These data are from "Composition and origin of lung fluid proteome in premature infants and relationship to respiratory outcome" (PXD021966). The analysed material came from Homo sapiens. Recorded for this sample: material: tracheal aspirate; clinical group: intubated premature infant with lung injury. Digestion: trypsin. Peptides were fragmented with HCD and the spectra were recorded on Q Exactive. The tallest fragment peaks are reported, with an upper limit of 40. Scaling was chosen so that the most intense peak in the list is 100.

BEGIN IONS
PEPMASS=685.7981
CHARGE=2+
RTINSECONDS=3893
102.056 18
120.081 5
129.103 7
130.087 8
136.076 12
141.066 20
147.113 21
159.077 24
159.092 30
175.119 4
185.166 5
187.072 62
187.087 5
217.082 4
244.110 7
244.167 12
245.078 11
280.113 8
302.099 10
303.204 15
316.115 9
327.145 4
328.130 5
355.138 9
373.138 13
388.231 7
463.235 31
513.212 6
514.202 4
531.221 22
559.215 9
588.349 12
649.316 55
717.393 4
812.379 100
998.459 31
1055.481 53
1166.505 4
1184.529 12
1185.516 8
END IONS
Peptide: ADEGWYWC[+57.0215]GVK, 99%
Modified residues: carbamidomethylation on C8
Calculated mass: 1369.5761 Da
Precursor error: +4.0 ppm
Share of listed intensity explained: 83%
Cleavages seen: 8 of 10
From protein: Polymeric immunoglobulin receptor (PIGR, P01833)
Protein positions: 537-547
Organism: Homo sapiens
Order taken from the database: A1-D2, G9-V10
Fragment ions:
y(1)	147.113
y(3)	303.204
y(4)	463.235
y(5)	649.316
y(6)	812.379
y(7)	998.459
y(8)	1055.481
y(9)	1184.529
b(2)	187.072
b(3)	316.115
b(4)	373.138
b(5)	559.215
y(1)-H2O	129.103
y(1)-NH3	130.087
y(9)-H2O	1166.505
a(2)	159.077
a(5)	531.221
int DE-CO	217.082
int GW	244.110
int DE	245.078
int DEG	302.099
imm E	102.056
imm Y	136.076
imm W	159.092